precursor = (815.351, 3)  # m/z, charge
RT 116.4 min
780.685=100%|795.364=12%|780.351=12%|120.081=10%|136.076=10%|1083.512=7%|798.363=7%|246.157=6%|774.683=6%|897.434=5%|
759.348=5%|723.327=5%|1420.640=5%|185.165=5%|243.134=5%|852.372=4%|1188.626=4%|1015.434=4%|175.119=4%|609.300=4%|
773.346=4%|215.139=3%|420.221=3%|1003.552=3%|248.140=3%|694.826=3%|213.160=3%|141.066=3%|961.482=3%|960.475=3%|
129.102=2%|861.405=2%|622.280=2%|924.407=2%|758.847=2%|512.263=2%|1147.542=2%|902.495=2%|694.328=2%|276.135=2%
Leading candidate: FDSNVEPDGYSFAYETSDGTSR
Chance of being right: 90%
Other candidates: none found
Theoretical neutral mass: 2443.0088 Da; Bond coverage: 6 of 21
Fragment matches:
120.081 immonium F
136.076 immonium Y
175.119 y1
420.221 y4
622.280 y6
723.327 y7
852.372 y8
1015.434 y9

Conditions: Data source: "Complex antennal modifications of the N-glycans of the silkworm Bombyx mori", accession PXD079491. The sample derives from Bombyx mori. Sample details: extract: HILIC glycopeptide enrichment, trypsin in-solution digest. The protein sample was treated with trypsin for digestion. Spectra from Q Exactive HF, fragmentation method HCD.